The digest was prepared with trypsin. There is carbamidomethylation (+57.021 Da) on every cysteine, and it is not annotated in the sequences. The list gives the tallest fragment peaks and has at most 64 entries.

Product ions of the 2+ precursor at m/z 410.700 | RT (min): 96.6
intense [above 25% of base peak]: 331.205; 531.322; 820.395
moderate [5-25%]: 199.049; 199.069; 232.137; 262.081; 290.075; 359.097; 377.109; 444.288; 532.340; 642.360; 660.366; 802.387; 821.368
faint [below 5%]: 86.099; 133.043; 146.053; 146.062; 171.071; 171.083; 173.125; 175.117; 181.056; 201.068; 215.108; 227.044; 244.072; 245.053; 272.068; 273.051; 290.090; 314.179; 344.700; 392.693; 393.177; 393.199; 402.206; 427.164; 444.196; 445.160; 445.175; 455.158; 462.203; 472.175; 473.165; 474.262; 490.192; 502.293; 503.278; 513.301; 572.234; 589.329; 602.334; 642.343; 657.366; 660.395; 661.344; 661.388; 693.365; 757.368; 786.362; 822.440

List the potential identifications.
* CESIVGR, 99%

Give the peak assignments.
175.117 y1 | 232.137 y2 | 331.205 y3 | 444.288 y4 | 531.322 y5 | 660.366 y6 | 290.075 b2 | 377.109 b3 | 490.192 b4 | 314.179 y3-NH3 | 272.068 b2-H2O | 359.097 b3-H2O | 133.043 a1 | 262.081 a2 | 820.395 parent

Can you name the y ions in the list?
y1, y2, y3, y4, y5 and y6.

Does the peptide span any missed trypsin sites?
None.

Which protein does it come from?
Lysine--tRNA ligase (lysS, P56126, Helicobacter pylori), residues 57 to 63.